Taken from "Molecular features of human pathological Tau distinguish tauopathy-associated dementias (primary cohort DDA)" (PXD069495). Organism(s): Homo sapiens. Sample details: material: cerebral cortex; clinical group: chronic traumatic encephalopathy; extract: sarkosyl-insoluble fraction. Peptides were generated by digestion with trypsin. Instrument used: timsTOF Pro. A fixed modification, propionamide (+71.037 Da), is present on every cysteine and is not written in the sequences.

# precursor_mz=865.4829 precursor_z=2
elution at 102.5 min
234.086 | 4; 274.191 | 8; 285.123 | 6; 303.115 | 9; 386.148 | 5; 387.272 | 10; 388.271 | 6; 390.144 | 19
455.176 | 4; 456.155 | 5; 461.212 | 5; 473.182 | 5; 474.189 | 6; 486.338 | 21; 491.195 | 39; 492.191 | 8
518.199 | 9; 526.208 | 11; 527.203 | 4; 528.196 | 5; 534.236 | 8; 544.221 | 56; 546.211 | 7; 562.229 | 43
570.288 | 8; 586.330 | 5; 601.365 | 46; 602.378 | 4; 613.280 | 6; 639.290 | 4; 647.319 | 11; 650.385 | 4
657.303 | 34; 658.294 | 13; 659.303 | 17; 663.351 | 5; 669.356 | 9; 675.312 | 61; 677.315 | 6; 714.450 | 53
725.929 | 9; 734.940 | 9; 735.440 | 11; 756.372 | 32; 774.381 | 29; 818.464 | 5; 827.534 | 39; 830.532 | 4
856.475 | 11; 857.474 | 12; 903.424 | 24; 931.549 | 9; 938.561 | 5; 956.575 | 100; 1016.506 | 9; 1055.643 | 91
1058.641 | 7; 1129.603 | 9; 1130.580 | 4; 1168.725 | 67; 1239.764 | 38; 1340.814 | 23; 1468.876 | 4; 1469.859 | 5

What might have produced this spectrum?
SCQTALVEILDVIVR (confidence 0.99)

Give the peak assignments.
y_3 387.272, b_3 390.144, b_4-H2O 473.182, y_4 486.338, b_4 491.195, a_5 534.236, b_5-H2O 544.221, b_5 562.229, y_5 601.365, a_6 647.319, b_6-H2O 657.303, b_6 675.312, y_6 714.450, y_13-H2O++ 725.929, y_13++ 734.940, y_13++ iso1 735.440, b_7-H2O 756.372, b_7 774.381, y_7 827.534, p-H2O++ 856.475, b_8 903.424, y_8-H2O 938.561, y_8 956.575, b_9 1016.506, y_9 1055.643, y_10 1168.725, y_11 1239.764, y_12 1340.814, y_13 1468.876

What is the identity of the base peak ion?
The peak at m/z 956.575 comes from y_8, that is, the last 8 residues (EILDVIVR), charge 1+.

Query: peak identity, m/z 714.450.
Peak m/z 714.450 -> y_6: the last 6 residues (LDVIVR), charge 1+.

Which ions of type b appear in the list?
b3, b4, b5, b6, b7, b8 and b9.

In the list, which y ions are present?
y3, y4, y5, y6, y7, y8, y9, y10, y11, y12 and y13.